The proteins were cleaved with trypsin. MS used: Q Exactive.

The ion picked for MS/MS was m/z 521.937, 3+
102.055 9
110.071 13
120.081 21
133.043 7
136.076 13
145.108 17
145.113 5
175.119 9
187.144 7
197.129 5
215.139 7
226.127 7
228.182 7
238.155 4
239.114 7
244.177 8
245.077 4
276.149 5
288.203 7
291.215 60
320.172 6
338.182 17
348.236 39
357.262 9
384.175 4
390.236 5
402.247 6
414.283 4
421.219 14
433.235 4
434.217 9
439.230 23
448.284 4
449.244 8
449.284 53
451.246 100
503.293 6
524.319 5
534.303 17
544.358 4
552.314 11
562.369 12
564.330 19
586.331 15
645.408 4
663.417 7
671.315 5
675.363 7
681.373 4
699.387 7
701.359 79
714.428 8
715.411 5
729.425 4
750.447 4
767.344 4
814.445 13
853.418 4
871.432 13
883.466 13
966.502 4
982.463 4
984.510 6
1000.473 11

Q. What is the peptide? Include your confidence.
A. SLHTLFGDELC[Carbamidomethyl]K[iTRAQ4plex] 99%

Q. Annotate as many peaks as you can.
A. Imm-E at 102.055; Imm-H at 110.071; Imm-F at 120.081; Imm-C(cam) at 133.043; intact tag at 145.108; TL-CO internal at 187.144; TL-H2O internal at 197.129; TL internal at 215.139; y2++ at 226.127; HT internal at 239.114; DE internal at 245.077; y1+ at 291.215; b3-H2O+ at 320.172; b3+ at 338.182; b4-H2O+ at 421.219; y2-H2O+ at 433.235; y2-NH3+ at 434.217; b4+ at 439.230; y2+ at 451.246; a5+ at 524.319; b5-H2O+ at 534.303; b5+ at 552.314; y3+ at 564.330; y4-H2O+ at 675.363; b6-H2O+ at 681.373; b6+ at 699.387; b8-H2O+ at 853.418; b8+ at 871.432; b9-H2O+ at 982.463; b9+ at 1000.473